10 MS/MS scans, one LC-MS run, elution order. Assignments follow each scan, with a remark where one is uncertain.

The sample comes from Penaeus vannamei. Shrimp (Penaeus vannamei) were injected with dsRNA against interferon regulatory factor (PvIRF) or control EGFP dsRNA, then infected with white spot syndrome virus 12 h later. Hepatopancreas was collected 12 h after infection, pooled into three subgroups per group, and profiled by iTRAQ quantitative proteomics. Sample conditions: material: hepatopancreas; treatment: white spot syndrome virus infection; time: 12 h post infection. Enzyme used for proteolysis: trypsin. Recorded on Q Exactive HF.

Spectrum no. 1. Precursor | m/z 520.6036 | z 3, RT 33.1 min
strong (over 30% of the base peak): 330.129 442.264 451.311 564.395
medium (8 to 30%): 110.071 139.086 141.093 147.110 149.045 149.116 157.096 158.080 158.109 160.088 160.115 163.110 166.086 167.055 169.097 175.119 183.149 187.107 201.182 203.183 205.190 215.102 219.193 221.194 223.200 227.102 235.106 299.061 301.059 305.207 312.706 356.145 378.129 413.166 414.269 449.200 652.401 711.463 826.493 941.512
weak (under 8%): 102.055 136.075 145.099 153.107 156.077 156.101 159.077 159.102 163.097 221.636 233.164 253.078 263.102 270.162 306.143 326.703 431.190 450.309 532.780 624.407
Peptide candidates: {"(itraq8)-HPIPEEGATGTF": "40%"}
Observed mass: 1558.789 Da
Fragment assignments:
y(1)	166.086
b(1)	442.264
b(1)^2	221.636
b(2)^2	270.162
b(3)	652.401
b(3)^2	326.703
b(7)^2	532.780
y(3)-18	306.143
a(1)	414.269
a(3)	624.407
imm E	102.055
imm H	110.071
intact tag	305.207

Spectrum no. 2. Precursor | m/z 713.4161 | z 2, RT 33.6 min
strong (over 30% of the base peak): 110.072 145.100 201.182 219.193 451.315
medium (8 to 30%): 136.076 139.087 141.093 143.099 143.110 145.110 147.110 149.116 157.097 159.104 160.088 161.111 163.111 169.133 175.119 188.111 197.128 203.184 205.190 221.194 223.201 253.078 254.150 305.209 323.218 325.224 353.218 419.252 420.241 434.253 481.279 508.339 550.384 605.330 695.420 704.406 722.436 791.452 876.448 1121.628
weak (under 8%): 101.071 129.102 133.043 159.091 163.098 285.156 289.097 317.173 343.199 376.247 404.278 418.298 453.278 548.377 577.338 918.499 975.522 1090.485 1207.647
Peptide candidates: {"(itraq8)-NWVGDVK(itraq8)": "55%"}
Observed mass: 1424.818 Da
Fragment assignments:
y(1)	451.315
y(2)	550.384
y(4)	722.436
b(1)	419.252
b(2)	605.330
b(3)	704.406
b(5)	876.448
b(6)	975.522
a(2)	577.338
imm W	159.091
intact tag	305.209

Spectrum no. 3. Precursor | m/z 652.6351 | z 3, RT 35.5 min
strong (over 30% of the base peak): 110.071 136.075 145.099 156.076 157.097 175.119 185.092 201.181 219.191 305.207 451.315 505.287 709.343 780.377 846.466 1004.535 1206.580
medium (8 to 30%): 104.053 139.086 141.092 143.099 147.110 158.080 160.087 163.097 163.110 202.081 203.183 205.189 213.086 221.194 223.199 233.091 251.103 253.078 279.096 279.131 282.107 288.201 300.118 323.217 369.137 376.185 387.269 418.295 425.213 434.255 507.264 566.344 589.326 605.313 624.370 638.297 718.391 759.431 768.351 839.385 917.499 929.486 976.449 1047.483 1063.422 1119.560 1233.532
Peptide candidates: {"(itraq8)-SDMAAIPDYSSGATEH": "65%"}
Observed mass: 1954.883 Da
Fragment assignments:
y(1)	156.076
y(10)	1063.422
b(2)	507.264
b(3)	638.297
b(4)	709.343
b(5)	780.377
imm M	104.053
imm H	110.071
imm Y	136.075

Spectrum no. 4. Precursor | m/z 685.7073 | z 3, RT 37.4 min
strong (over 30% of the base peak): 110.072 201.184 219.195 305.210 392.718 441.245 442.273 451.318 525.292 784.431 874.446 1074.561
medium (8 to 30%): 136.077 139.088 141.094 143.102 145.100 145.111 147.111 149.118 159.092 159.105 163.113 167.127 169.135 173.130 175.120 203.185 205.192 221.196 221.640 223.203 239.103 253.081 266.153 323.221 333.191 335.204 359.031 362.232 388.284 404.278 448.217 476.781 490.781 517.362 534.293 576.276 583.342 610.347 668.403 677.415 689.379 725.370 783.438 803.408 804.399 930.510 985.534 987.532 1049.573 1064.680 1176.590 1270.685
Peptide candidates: {"(itraq8)-HINDPVSIANLQDASR isolated at M+1": "99%"}
Share of listed intensity explained: 43% | Protein: glutamate synthase (NADH) (C7M84_023714, A0A423U330) | Position in protein: 663-678 | Taxon: Penaeus vannamei | Observed mass: 2054.100 Da (M+1 peak)
Fragment assignments:
y(1)	175.120
y(3)	333.191
y(4)	448.217
y(5)	576.276
y(7)	803.408
y(8)	874.446
y(9)	987.532
y(10)	1074.561
y(12)	1270.685
b(1)	442.273
b(1)^2	221.640
b(3)^2	335.204
b(4)	784.431
b(4)^2	392.718
b(5)^2	441.245
b(6)^2	490.781
b(7)^2	534.293
b(7)-18	1049.573
b(7)-18^2	525.292
imm H	110.072

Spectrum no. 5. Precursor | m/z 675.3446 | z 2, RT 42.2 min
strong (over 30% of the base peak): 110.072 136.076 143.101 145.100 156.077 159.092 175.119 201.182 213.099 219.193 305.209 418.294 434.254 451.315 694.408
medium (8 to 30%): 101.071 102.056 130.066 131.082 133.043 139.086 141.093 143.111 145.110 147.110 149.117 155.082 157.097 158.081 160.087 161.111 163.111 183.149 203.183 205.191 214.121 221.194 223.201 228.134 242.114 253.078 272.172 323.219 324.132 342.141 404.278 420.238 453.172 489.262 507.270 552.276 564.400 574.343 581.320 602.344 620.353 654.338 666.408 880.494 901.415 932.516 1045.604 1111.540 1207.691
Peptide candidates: {"(itraq8)-EFLWQEGH": "99%"}
Share of listed intensity explained: 28% | Observed mass: 1348.675 Da
Fragment assignments:
y(1)	156.077
y(2)	213.099
y(3)	342.141
b(1)	434.254
b(2)	581.320
b(3)	694.408
b(4)	880.494
y(3)-18	324.132
y(4)-17	453.172
a(3)	666.408
imm Q	101.071
imm E	102.056
imm H	110.072
imm W	159.092

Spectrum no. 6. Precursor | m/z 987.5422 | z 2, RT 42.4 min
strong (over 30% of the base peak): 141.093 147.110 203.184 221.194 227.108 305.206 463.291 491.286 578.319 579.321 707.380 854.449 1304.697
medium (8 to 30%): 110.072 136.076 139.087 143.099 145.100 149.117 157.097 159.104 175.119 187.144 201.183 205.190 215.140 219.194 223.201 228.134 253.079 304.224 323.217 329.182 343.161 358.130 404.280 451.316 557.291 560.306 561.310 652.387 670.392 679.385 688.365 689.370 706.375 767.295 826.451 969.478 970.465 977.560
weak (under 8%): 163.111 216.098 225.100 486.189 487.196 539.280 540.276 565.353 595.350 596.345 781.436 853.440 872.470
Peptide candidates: {"TLNLDIPETPVESNK(itraq8)": "90%"}
Share of listed intensity explained: 12% | Protein: tRNA (guanine-N(7)-)-methyltransferase non-catalytic subunit (C7M84_006359, A0A3R7MFM2) | Position in protein: 307-321 | Taxon: Penaeus vannamei | Observed mass: 1973.070 Da
Fragment assignments:
y(1)	451.316
y(2)	565.353
y(3)	652.387
y(4)	781.436
y(6)	977.560
y(9)	1304.697
b(2)	215.140
b(3)	329.182
b(5)	557.291
b(5)-18	539.280
b(5)-17	540.276
a(2)	187.144

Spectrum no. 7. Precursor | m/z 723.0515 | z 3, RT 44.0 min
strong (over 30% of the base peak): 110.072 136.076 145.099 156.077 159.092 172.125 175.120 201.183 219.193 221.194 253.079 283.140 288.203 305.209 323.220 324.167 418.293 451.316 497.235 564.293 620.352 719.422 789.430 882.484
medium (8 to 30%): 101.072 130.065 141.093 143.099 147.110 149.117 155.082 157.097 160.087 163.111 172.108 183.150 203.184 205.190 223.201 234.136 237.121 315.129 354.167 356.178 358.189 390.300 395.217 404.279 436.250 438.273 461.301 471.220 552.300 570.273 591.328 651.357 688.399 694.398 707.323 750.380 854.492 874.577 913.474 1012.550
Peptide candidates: {"(itraq8)-LSDVYPGQVDPTGPIPAH": "80%"}
Observed mass: 2166.133 Da
Fragment assignments:
y(1)	156.077
y(3)	324.167
y(6)	591.328
y(8)	789.430
y(8)^2	395.217
b(1)	418.293
b(3)	620.352
b(4)	719.422
b(5)	882.484
a(1)	390.300
a(5)	854.492
int PGQ	283.140
int PGQVD	497.235
imm Q	101.072
imm H	110.072
imm Y	136.076

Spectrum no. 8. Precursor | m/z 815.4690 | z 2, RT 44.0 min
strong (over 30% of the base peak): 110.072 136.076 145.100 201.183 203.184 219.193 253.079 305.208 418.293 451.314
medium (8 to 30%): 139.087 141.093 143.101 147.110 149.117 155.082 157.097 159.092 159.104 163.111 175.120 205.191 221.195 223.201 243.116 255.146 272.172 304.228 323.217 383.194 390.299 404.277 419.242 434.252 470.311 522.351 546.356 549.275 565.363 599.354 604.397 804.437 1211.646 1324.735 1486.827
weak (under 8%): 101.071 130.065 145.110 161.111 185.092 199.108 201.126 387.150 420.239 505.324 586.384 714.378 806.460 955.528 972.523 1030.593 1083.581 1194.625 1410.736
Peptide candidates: {"(itraq8)-IQQQIDEVVPR isolated at M+1": "99%"}
Share of listed intensity explained: 23% | Observed mass: 1628.923 Da (M+1 peak)
Fragment assignments:
y(1)	175.120
y(2)	272.172
y(4)	470.311
y(5)	599.354
y(6)	714.378
y(8)	955.528
y(9)	1083.581
y(10)	1211.646
b(1)	418.293
b(2)	546.356
b(6)	1030.593
y(2)-17	255.146
y(10)-17	1194.625
a(1)	390.299
precursor-17^2	806.460
imm Q	101.071

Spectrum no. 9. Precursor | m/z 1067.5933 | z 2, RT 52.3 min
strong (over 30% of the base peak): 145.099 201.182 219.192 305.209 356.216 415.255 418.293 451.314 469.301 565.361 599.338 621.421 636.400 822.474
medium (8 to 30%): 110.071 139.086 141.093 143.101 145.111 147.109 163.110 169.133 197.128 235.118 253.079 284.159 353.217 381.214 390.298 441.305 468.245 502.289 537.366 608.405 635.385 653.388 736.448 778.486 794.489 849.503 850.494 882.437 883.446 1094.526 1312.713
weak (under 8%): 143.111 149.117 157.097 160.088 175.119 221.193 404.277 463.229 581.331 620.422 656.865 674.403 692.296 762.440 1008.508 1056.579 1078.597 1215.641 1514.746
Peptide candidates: {"(itraq8)-IFAWPHLDNN(deam)GIK(itraq8)": "99%"}
Share of listed intensity explained: 46% | Observed mass: 2133.172 Da
Fragment assignments:
y(1)	451.314
y(3)	621.421
y(4)	736.448
y(5)	850.494
y(7)	1078.597
y(8)	1215.641
y(9)	1312.713
y(9)^2	656.865
b(1)	418.293
b(2)	565.361
b(3)	636.400
b(4)	822.474
b(6)	1056.579
y(8)-18^2	599.338
a(1)	390.298
a(2)	537.366
a(3)	608.405
int PH	235.118
int PHLD	463.229
int PHLDNN(deam)	692.296
imm H	110.071
intact tag	305.209

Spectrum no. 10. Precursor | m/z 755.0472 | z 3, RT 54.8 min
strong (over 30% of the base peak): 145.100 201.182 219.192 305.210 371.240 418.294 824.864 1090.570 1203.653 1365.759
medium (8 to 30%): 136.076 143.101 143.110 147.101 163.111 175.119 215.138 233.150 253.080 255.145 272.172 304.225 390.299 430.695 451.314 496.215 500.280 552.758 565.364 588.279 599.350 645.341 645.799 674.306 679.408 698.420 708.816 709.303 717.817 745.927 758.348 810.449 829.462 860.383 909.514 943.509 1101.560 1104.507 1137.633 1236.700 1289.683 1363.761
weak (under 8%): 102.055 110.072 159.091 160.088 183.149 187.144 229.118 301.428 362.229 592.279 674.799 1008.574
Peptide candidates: {"(itraq8)-GDDMHMIADGSVDAVVITL": "99%"}
Share of listed intensity explained: 22% | Protein: Putative methyltransferase-like protein 7A (C7M84_007914, A0A423TB59) | Position in protein: 135-153 | Taxon: Penaeus vannamei | Observed mass: 2262.120 Da
Fragment assignments:
y(2)	233.150
b(1)	362.229
b(3)	592.279
b(5)	860.383
b(5)^2	430.695
b(6)^2	496.215
b(7)	1104.507
b(7)^2	552.758
b(8)^2	588.279
b(9)^2	645.799
b(10)^2	674.306
b(11)^2	717.817
b(13)^2	824.864
y(2)-18	215.138
b(11)-18^2	708.816
b(12)-18^2	758.348
imm H	110.072
intact tag	305.210